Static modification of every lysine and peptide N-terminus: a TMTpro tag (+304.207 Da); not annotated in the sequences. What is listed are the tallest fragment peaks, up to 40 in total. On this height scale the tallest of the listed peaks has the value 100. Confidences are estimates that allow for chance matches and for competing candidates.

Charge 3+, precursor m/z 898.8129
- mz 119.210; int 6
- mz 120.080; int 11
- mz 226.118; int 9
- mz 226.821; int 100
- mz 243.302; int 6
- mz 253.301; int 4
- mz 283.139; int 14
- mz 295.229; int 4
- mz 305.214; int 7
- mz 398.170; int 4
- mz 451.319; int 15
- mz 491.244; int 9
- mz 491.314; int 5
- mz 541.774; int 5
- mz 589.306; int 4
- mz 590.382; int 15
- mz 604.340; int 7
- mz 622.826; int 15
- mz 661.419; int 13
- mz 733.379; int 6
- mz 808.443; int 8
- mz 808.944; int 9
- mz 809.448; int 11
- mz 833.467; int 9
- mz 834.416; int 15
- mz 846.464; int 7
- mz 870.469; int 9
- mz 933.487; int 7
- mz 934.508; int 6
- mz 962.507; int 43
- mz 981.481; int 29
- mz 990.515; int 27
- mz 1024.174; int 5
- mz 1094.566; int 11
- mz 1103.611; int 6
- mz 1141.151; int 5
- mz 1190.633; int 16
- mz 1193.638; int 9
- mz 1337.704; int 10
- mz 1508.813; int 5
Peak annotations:
- immonium F, 120.08
- PQG internal, 283.14
- tag ion, 305.21
- b2, 491.31
- b3, 590.38
- y6, 604.34
- b4, 661.42
- y7, 733.38
- b6, 833.47
- y8, 846.46
- a7, 934.51
- b7, 962.51
- y10, 990.52
- y11, 1103.61
- y12, 1190.63
- y13, 1337.70
Leading candidate: SVVAGDEPQGLFSLGSLESTAAVR
Match probability: 0.99
Formula: C111[13C]7H193N29[15N]2O40; Theoretical neutral mass: 2693.4197 Da; Precursor error: -1.0 ppm; Measured neutral mass: 2693.417 Da; Order taken from the database: S1-V2, G5-D6, P8-L11, G15-S16, S19-R24

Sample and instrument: enzyme=trypsin. The measurements were made on Orbitrap Fusion Lumos.